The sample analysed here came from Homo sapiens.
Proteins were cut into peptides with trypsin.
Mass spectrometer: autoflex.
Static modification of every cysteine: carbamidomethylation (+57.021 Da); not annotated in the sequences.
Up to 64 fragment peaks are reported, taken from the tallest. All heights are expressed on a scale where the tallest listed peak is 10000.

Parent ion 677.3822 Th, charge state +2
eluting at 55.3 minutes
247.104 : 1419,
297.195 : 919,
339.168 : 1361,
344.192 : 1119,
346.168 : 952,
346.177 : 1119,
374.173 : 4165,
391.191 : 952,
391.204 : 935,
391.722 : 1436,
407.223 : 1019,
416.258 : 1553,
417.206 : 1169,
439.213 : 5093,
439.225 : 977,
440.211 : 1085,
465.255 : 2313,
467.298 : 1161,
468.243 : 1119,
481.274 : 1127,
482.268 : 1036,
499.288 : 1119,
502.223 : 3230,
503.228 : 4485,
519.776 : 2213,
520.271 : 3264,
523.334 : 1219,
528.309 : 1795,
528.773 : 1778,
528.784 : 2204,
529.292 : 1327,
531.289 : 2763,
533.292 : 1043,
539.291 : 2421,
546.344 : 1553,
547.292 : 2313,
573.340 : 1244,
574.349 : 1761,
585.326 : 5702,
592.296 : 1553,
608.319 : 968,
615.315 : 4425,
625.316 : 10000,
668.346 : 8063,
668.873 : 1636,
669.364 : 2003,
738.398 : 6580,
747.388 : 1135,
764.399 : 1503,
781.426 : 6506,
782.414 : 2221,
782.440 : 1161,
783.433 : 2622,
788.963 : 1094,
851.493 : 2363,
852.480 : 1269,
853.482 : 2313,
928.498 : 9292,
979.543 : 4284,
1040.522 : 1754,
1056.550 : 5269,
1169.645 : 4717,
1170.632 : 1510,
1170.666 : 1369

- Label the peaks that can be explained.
  y7 = 928.498 | y5 = 668.346 | y6 = 781.426 | y9++ = 585.326 | y8 = 1056.550 | y9 = 1169.645 | y8-NH3++ = 520.271 | y4 = 531.289 | y8-H2O++ = 519.776 | y8++ = 528.784 | precursor-NH3++ = 668.873 | y3 = 416.258 | y6-NH3 = 764.399 | b5 = 573.340

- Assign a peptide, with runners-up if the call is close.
  AIIQFLHDQLR
Probability: 99%